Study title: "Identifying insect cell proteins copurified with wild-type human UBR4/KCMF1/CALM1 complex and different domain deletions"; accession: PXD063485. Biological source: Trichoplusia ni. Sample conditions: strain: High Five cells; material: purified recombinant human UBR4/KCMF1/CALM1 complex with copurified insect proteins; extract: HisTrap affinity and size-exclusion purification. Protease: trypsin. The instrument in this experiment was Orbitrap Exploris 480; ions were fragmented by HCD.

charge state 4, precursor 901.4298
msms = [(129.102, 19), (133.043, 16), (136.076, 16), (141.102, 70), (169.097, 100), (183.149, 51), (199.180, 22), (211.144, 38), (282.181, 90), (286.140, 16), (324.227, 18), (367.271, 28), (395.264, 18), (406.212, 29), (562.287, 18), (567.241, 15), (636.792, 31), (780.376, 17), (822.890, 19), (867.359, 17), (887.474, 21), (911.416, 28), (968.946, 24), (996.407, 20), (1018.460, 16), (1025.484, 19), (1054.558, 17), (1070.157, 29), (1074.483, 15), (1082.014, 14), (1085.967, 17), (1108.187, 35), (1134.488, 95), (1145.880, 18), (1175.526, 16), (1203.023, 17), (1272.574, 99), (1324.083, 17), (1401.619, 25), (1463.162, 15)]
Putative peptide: APLIGVEYLIEHPPEQDHYEPTYMC[Carbamidomethyl]TLC[Carbamidomethyl]VK
Estimated probability: 90%
Other contenders: none close
Molecular formula: C162H244N38O49S3
Monoisotopic mass: 3601.6931 Da
Matched intensity: 77%
Cleavages seen: 14 of 29
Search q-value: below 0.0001
Species: Trichoplusia ni
Measured neutral mass: 3601.690 Da
Peak assignments:
mz,ion
406.212,y3
780.376,y6
911.416,y7
1074.483,y8
1175.526,y9
1272.574,y10
636.792,y10++
1401.619,y11
1085.967,y17++
1134.488,y18++
1203.023,y19++
1324.083,y21++
1070.157,y26+++
169.097,b2
282.181,b3
395.264,b4
129.102,y1-H2O
141.102,a2
367.271,a4
183.149,PL-CO internal
211.144,PL internal
286.140,GVE internal
324.227,PLI internal
567.241,PPEQD internal
133.043,immonium C(cam)
136.076,immonium Y